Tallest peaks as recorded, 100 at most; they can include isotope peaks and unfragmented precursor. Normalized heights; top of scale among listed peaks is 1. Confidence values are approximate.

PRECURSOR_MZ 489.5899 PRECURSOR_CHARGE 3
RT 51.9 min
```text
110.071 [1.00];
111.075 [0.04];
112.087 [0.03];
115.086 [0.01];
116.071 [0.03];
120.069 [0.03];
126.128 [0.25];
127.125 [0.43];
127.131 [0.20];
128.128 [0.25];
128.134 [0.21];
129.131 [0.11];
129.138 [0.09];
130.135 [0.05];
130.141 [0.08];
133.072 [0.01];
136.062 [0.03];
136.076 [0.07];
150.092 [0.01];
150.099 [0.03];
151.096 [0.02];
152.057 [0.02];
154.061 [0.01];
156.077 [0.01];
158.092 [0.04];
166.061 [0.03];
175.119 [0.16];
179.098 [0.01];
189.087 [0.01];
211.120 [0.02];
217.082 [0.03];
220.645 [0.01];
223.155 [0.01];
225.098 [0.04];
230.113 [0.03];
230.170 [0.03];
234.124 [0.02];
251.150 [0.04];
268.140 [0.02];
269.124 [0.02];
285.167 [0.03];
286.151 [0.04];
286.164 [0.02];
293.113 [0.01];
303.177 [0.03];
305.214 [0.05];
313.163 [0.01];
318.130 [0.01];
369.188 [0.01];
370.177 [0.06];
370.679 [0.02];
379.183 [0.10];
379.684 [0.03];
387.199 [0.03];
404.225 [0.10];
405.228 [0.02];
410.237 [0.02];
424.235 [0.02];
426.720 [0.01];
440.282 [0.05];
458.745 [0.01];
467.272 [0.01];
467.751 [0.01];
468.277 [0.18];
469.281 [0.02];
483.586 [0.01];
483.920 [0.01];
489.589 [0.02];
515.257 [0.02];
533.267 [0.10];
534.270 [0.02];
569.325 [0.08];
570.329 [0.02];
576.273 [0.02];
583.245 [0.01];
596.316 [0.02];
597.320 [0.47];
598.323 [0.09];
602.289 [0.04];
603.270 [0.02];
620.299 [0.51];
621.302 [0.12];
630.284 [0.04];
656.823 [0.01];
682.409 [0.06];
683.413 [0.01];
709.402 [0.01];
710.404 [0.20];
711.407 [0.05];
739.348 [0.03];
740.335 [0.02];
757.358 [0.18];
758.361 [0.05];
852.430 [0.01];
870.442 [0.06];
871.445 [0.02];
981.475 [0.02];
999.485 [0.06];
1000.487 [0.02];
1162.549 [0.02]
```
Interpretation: (+304.21)-YELHSETQR [0.99]
PTMs: a TMTpro tag on the N-terminus; Chemical formula: C57[13C]7H100N16[15N]2O21; Precursor error: -0.5 ppm; Protein's organism: Homo sapiens; Neutral mass: 1465.748 Da; Order taken from the database: none
Annotation: 110.071 imm(H); 111.075 imm(H) isotope; 112.087 imm(R-NH3); 126.128 reporter; 127.125 reporter; 127.131 reporter; 128.128 reporter; 128.134 reporter; 129.131 reporter; 129.138 reporter; 130.135 reporter; 130.141 reporter; 136.076 imm(Y); 158.092 y1-NH3; 175.119 y1; 189.087 int(SE-CO); 217.082 int(SE); 223.155 int(LH-CO); 225.098 int(HS); 230.113 int(TQ); 251.150 int(LH); 285.167 y2-H2O; 286.151 y2-NH3; 303.177 y2; 305.214 whole tag; 318.130 int(SET); 370.177 y6-H2O++; 370.679 y6-H2O++ isotope; 379.183 y6++; 379.684 y6++ isotope; 387.199 y3-NH3; 404.225 y3; 405.228 y3 isotope; 424.235 b4++; 426.720 y7-H2O++; 440.282 a1; 458.745 b5-H2O++; 467.751 b5++; 468.277 b1; 469.281 b1 isotope; 483.586 parent-H2O+++; 483.920 parent-H2O+++ isotope; 489.589 parent+++; 515.257 y4-H2O; 533.267 y4; 534.270 y4 isotope; 569.325 a2; 570.329 a2 isotope; 597.320 b2; 598.323 b2 isotope; 602.289 y5-H2O; 603.270 y5-NH3; 620.299 y5; 621.302 y5 isotope; 682.409 a3; 683.413 a3 isotope; 710.404 b3; 711.407 b3 isotope; 739.348 y6-H2O; 740.335 y6-NH3; 757.358 y6; 758.361 y6 isotope; 852.430 y7-H2O; 870.442 y7; 871.445 y7 isotope; 981.475 y8-H2O; 999.485 y8; 1000.487 y8 isotope

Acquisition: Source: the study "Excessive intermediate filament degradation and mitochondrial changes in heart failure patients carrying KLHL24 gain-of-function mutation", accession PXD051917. The sample analysed here came from Homo sapiens. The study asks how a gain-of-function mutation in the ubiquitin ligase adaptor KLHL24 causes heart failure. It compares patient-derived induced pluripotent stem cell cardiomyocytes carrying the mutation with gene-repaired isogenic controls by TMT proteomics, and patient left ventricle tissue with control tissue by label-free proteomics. Cardiomyocytes were lysed in SDS, reduced, alkylated, digested with trypsin, labelled with TMTpro, pooled and split into 20 high-pH fractions. FFPE heart tissue was digested label-free. Both were run on nanoLC C18 with Orbitrap Exploris 480 DDA. Proteins were digested with trypsin. Instrument used: Orbitrap Exploris 480. Fragmentation used: HCD.